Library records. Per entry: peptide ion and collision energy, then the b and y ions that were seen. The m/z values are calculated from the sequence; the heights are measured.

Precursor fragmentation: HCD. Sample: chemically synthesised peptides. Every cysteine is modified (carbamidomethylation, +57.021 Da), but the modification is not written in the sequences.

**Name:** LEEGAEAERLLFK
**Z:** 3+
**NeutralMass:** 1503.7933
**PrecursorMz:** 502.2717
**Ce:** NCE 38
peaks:
147.113 = 9999 (y1); 243.134 = 5795 (b2); 294.181 = 5571 (y2); 503.290 = 1744 (y8++); 538.809 = 1093 (y9++)
567.319 = 4050 (y10++); 631.841 = 2651 (y11++); 676.450 = 1194 (y5); 696.362 = 1777 (y12++); 805.493 = 1465 (y6)
876.530 = 5048 (y7); 1005.573 = 4338 (y8); 1076.610 = 970 (y9); 1098.543 = 1202 (b10); 1133.631 = 3105 (y10)
$$$$

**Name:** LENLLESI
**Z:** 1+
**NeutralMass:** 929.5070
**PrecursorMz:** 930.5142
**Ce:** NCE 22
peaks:
219.134 = 244 (y2); 243.134 = 710 (b2); 348.177 = 149 (y3); 357.177 = 3259 (b3); 461.261 = 990 (y4)
470.261 = 8710 (b4); 574.345 = 702 (y5); 583.345 = 8642 (b5); 688.388 = 1247 (y6); 712.388 = 9999 (b6)
799.420 = 4516 (b7); 817.430 = 214 (y7)
$$$$

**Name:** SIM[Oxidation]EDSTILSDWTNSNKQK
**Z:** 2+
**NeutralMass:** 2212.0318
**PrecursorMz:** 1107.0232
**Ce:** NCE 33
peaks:
201.123 = 1199 (b2); 348.159 = 1892 (b3); 517.309 = 1603 (y4); 592.228 = 4096 (b5); 604.341 = 1561 (y5)
718.384 = 3310 (y6); 819.432 = 3205 (y7); 1005.511 = 5663 (y8); 1120.538 = 1781 (y9); 1207.570 = 7577 (y10)
1320.654 = 9999 (y11); 1433.738 = 1267 (y12)
$$$$

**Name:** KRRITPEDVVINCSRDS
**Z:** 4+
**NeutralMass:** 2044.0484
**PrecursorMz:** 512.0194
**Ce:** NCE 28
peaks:
106.050 = 504 (y1); 312.624 = 284 (y5++); 365.880 = 116 (b9+++); 369.645 = 416 (y6++); 377.178 = 143 (y3)
426.187 = 387 (y7++); 464.210 = 1110 (y4); 498.783 = 3149 (b8++); 527.956 = 159 (b13+++); 548.317 = 6489 (b9++)
597.851 = 9999 (b10++); 624.241 = 1631 (y5); 647.343 = 88 (b16+++); 654.393 = 1620 (b11++); 711.415 = 712 (b12++)
738.284 = 3056 (y6); 851.368 = 864 (y7)
$$$$

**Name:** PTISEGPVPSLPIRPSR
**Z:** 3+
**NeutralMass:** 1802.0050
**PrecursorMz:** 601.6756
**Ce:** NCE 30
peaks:
175.119 = 373 (y1); 199.108 = 3420 (b2); 312.192 = 637 (b3); 359.204 = 262 (y3); 399.224 = 600 (b4)
463.283 = 81 (y8++); 511.809 = 2438 (y9++); 528.266 = 451 (b5); 561.343 = 107 (y10++); 585.288 = 224 (b6)
609.870 = 3984 (y11++); 638.380 = 8241 (y12++); 702.902 = 3200 (y13++); 725.442 = 183 (y6); 746.418 = 9999 (y14++)
781.409 = 196 (b8); 802.960 = 5258 (y15++); 853.483 = 2546 (y16++); 1022.611 = 326 (y9)
$$$$

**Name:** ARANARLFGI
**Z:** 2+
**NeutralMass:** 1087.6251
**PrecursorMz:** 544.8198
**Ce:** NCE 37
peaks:
132.102 = 2243 (y1); 189.123 = 4035 (y2); 228.146 = 2495 (b2); 242.635 = 123 (b5++); 299.183 = 529 (b3)
320.686 = 5610 (b6++); 336.192 = 1319 (y3); 377.228 = 833 (b7++); 413.226 = 2171 (b4); 450.762 = 964 (b8++)
479.272 = 1140 (b9++); 484.263 = 1957 (b5); 509.301 = 1199 (y9++); 605.377 = 1080 (y5); 640.364 = 231 (b6)
676.414 = 2080 (y6); 790.457 = 3630 (y7); 861.494 = 9999 (y8)
$$$$